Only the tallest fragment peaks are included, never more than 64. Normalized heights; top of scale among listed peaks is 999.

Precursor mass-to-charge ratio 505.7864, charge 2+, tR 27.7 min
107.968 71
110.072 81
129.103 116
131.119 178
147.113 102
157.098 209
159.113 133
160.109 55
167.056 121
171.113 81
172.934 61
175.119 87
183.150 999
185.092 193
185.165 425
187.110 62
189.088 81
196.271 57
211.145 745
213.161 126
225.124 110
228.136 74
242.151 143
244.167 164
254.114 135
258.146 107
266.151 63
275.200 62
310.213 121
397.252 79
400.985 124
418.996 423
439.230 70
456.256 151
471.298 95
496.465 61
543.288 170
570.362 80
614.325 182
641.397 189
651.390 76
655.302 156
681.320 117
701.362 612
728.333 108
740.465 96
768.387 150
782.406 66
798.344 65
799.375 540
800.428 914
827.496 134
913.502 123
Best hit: PIVSASPPSR (very strong)
Calculated monoisotopic mass: 1009.5556 Da; Mass error: +2.6 ppm; Cleavages seen: 7 of 9; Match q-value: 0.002; Protein: RNA-binding protein 33 (RBM33, Q96EV2); Taxon: Homo sapiens; Residues the ladder does not order: P7-S9
Peaks accounted for: {"175.12": "y1 +R", "456.26": "y4 +PPS", "543.29": "y5 +S", "614.33": "y6 +A", "701.36": "y7 +S", "800.43": "y8 +V", "913.50": "y9 +I", "211.15": "b2 +PI", "310.21": "b3 +V", "397.25": "b4 +S", "439.23": "y4-NH3", "782.41": "y8-H2O", "183.15": "a2", "157.10": "internal-SP-CO", "159.11": "internal-VS-CO", "185.09": "internal-SP", "185.17": "internal-IV-CO", "187.11": "internal-VS", "213.16": "internal-IV", "258.15": "internal-VSA"}

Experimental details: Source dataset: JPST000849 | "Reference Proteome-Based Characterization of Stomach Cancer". Source organism: Homo sapiens. The digestion used trypsin. Instrument = Q Exactive; fragmentation = HCD.